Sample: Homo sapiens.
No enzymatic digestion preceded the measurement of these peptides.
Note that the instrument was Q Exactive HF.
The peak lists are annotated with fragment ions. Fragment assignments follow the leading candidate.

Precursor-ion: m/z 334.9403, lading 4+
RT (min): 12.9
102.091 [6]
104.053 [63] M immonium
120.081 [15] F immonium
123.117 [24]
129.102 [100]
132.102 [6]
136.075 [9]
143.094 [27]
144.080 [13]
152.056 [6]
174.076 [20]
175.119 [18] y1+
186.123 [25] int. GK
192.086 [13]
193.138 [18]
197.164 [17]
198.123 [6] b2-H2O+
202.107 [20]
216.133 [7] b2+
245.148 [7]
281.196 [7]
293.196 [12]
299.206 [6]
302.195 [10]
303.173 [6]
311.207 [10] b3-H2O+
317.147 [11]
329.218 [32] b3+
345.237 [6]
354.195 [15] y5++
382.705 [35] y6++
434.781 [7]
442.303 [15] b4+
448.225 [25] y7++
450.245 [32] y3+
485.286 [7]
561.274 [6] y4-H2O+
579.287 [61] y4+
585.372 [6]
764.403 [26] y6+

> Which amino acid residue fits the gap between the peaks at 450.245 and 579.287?
They sit 129.042 apart, and that matches glutamate (E) (residue mass 129.043).

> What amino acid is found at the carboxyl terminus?
Arginine [R].

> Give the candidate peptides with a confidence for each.
#1 KSLLMGKEFQR, secure